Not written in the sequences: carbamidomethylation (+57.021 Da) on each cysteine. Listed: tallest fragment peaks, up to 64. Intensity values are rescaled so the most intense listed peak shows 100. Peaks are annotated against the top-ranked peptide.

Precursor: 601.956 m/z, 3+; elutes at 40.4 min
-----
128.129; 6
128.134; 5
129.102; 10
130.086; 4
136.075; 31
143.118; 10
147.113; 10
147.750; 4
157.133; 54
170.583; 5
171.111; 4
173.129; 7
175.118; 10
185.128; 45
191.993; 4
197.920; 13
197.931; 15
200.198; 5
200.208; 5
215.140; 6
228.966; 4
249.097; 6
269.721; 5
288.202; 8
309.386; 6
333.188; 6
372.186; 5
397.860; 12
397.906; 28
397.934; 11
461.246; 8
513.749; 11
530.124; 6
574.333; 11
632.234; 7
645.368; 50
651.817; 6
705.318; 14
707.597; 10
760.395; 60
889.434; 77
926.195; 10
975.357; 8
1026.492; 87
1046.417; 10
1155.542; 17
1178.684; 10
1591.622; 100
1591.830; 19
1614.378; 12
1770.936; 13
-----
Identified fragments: 175.118 y1+ +R | 333.188 y3+ +SA | 461.246 y4+ +Q | 574.333 y5+ +I | 645.368 y6+ +A | 760.395 y7+ +D | 889.434 y8+ +E | 1026.492 y9+ +H | 513.749 y9++ | 1155.542 y10+ +E | 185.128 b2+ +IA | 372.186 y7-NH3++ | 157.133 a2+ | 143.118 int AV-CO | 171.111 int AV | 136.075 immonium Y
Shortlist: {"IAVSDYEHEDAIQSAR": 0.99}
Modified residues: none
Elemental formula: C76H118N22O29
Theoretical neutral mass: 1802.8435 Da
Share of listed intensity explained: 55%
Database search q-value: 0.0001
Species: Schistosoma mansoni
Residues whose order the peaks leave open: I1-A2, V3-Y6, S14-A15

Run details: The specimen is from Schistosoma mansoni. Sample conditions: material: esophageal fragment of adult worm; time: adult, 45 days after mouse infection. Digestion protease: trypsin. Instrument | Q Exactive HF.